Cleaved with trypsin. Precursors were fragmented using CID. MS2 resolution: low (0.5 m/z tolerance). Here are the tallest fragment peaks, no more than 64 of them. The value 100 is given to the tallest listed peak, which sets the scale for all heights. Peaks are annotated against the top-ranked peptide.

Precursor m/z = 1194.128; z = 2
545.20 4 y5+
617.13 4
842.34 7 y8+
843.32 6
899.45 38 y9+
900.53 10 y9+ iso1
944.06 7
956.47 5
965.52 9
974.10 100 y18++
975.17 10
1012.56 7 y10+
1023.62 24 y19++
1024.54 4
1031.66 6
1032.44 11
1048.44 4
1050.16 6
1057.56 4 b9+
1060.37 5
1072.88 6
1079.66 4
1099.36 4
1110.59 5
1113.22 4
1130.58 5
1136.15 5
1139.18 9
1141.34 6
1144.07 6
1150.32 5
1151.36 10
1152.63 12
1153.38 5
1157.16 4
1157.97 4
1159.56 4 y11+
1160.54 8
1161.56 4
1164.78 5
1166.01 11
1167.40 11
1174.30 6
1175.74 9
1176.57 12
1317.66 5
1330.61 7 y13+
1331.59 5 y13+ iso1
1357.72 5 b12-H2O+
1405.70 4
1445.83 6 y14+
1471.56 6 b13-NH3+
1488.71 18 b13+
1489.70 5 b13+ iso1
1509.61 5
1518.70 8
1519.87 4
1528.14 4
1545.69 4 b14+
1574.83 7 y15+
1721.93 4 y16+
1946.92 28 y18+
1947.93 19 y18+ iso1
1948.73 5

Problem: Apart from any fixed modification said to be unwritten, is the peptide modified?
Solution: No modifications to list.

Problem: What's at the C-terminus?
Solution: That is lysine (K).

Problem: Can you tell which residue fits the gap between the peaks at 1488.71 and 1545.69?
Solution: Taking the difference yields 56.98, in agreement with glycine (G), residue mass 57.02.

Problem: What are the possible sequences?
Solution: EIVVPQFEDGNFIGPTVLADVK
Certainty: 0.99